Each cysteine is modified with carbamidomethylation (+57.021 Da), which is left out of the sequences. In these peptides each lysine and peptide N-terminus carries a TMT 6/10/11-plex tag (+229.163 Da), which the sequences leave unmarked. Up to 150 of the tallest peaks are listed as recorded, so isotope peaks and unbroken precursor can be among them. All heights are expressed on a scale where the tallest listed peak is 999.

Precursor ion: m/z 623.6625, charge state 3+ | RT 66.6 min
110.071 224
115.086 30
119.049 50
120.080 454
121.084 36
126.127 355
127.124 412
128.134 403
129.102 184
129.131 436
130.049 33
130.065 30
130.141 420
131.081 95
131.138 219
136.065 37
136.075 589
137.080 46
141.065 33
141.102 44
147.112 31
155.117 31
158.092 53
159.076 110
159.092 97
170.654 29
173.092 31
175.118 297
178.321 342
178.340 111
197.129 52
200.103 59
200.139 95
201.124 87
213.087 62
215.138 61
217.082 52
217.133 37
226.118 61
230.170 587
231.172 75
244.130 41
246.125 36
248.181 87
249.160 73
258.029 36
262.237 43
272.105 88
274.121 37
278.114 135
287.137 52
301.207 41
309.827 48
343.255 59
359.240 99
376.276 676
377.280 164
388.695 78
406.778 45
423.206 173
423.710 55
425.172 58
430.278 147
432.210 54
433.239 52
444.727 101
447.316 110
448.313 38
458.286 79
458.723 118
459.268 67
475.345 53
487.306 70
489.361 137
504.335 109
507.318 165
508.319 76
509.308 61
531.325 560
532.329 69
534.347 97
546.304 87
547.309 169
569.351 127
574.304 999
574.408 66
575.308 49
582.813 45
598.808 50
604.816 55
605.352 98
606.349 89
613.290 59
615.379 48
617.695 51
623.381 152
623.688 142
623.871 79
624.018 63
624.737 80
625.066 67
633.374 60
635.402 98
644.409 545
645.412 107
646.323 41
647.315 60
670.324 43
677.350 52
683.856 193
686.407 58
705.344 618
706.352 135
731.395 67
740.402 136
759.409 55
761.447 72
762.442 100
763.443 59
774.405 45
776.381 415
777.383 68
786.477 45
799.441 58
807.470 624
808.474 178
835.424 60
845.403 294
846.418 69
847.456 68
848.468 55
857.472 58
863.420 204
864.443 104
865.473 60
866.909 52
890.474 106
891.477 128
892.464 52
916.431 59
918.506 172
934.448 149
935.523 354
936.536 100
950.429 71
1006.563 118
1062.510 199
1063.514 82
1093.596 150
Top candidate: ASGEMASAQYITAALR
Confidence in the match: confident
Next best: none in contention
Mods: only the fixed ones
Calculated monoisotopic mass: 1867.9665 Da
Mass error: -0.4 ppm
Explained intensity: 56%
Organism: Homo sapiens
Fragment matches:
126.13,tag reporter
127.12,tag reporter
128.13,tag reporter
129.13,tag reporter
130.14,tag reporter
131.08,internal AS-CO
131.14,tag reporter
136.08,immonium Y
137.08,immonium Y isotope
141.07,internal AS-H2O
158.09,y1-NH3
159.08,internal AS
173.09,internal TA
175.12,y1
197.13,internal IT-H2O
200.10,internal AQ
215.14,internal IT
226.12,internal TAA-H2O
230.17,intact tag
231.17,intact tag isotope
244.13,internal TAA
287.14,internal SAQ
301.21,b1
359.24,y3
430.28,y4
459.27,y8-H2O^2
531.33,y5
532.33,y5 isotope
547.31,y10^2
574.30,b4
575.31,b4 isotope
582.81,y11^2
644.41,y6
645.41,y6 isotope
677.35,a5
705.34,b5
706.35,b5 isotope
776.38,b6
777.38,b6 isotope
807.47,y7
808.47,y7 isotope
845.40,b7-H2O
863.42,b7
916.43,b8-H2O
918.51,y8-NH3
934.45,b8
935.52,y8
1006.56,y9
1062.51,b9
1063.51,b9 isotope
1093.60,y10

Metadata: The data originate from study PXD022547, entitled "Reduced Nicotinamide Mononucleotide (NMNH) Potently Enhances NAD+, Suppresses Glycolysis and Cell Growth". Species: Homo sapiens. Proteins extracted in 8 M urea, reduced, alkylated, trypsin digested 14 h, TMT sixplex labelled, pooled, desalted, HPLC fractionated; nano-LC-MS/MS on Orbitrap Fusion Lumos in data-dependent acquisition. Experimental condition: material: cultured cells. Digestion enzyme: trypsin. The instrument in this experiment was Orbitrap Fusion Lumos; ions were fragmented by HCD.